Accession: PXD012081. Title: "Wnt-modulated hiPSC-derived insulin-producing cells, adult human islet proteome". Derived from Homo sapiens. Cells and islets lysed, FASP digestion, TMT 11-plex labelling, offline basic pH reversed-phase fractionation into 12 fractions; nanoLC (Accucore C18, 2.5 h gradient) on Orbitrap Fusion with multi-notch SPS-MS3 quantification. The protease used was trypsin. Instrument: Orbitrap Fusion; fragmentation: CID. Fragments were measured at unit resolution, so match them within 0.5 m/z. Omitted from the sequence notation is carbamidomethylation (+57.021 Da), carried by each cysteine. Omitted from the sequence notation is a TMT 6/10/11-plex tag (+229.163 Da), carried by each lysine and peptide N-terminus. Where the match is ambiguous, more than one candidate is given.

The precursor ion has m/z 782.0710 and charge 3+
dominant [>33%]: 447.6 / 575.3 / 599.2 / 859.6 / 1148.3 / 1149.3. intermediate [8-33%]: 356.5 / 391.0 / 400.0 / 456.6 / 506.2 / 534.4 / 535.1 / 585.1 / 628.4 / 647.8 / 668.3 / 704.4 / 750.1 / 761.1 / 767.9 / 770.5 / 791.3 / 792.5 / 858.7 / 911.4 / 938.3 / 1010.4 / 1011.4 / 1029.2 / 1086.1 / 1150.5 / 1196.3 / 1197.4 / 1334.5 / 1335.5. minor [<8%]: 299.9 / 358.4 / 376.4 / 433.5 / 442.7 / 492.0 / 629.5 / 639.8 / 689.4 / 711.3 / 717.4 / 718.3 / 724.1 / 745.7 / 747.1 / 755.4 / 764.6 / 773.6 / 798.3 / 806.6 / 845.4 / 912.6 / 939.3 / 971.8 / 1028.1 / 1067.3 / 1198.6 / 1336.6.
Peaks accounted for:
  400.0 b(5)^2
  456.6 b(6)^2
  506.2 b(7)^2
  534.4 b(8)^2
  599.2 b(9)^2
  647.8 b(10)^2
  668.3 y(11)^2
  711.3 b(4)
  717.4 y(12)^2
  791.3 y(6)
  798.3 b(5)
  858.7 b(13)^2
  911.4 b(6)
  912.6 b(6) isotope
  938.3 y(7)
  939.3 y(7) isotope
  971.8 b(15)^2
  1010.4 b(7)
  1011.4 b(7) isotope
  1067.3 b(8)
  1148.3 y(9)
  1149.3 y(9) isotope
  1196.3 b(9)
  1197.4 b(9) isotope
  1334.5 y(11)
  1335.5 y(11) isotope
Best hit: HCALSLVGEPIM(ox)YPEINR 0.99
Modifications: oxidation on M12
Formula: C100[13C]4H167N26[15N]O30S2
Monoisotopic mass: 2343.1918 Da
Mass error: -0.3 ppm
Matched intensity: 47%
Measured neutral mass: 2343.191 Da